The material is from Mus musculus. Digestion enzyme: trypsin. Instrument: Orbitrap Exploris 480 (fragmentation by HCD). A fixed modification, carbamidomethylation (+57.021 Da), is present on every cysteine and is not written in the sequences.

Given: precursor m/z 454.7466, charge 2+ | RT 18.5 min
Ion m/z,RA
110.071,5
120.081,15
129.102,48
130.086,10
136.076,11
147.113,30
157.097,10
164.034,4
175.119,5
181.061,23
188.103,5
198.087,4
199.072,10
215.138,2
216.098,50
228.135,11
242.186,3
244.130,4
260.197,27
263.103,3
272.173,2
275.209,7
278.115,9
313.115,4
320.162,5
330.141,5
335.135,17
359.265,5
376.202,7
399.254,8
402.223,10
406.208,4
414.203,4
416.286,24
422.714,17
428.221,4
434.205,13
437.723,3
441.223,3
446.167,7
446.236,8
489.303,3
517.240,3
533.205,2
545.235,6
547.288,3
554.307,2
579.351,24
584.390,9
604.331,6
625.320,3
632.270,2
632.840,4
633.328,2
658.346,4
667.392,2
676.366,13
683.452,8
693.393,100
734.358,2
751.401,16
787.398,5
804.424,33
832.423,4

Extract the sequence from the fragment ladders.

Neutral precursor mass: 907.479 Da, from m/z 454.7466 at charge 2+.

The y ladder begins at 19.018 (water plus a proton) and is read from the C-terminus:
y1 147.113: +128.095 = K
y2 260.197: +113.084 = L/I
y3 359.265: +99.068 = V
y4 416.286: +57.021 = G
y5 579.351: +163.065 = Y
y6 693.393: +114.042 = N
From the final y ion to the whole peptide (MH+): 215.09 = perhaps N + T, or Q + S (order unknown)

b fragments, read from the N-terminus, starting with one proton (1.007):
b2 216.098: +215.091 = perhaps N + T, or Q + S (order unknown)
b3 330.141: +114.043 = N

These steps get as far as [215.091]NYGVLK, leaving the gaps open. L stands for leucine or isoleucine, which have the same mass.

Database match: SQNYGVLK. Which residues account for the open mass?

215.091 Da is SQ, whose residues add up to 215.091.
Peptide mass: 907.476 Da (calculated).

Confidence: almost certain, 99%
Matched peaks: 147.113 is y1 +K, 260.197 is y2 +L, 359.265 is y3 +V, 416.286 is y4 +G, 579.351 is y5 +Y, 693.393 is y6 +N, 216.098 is b2 +SQ, 330.141 is b3 +N, 129.102 is y1-H2O, 130.086 is y1-NH3, 242.186 is y2-H2O, 676.366 is y6-NH3, 804.424 is y7-NH3, 198.087 is b2-H2O, 199.072 is b2-NH3, 313.115 is b3-NH3, 533.205 is b5-NH3, 632.270 is b6-NH3, 188.103 is a2, 446.236 is precursor-NH3++, 157.097 is int(GV), 278.115 is int(NY), 320.162 is int(YGV), 335.135 is int(NYG), 434.205 is int(NYGV), 136.076 is Imm-Y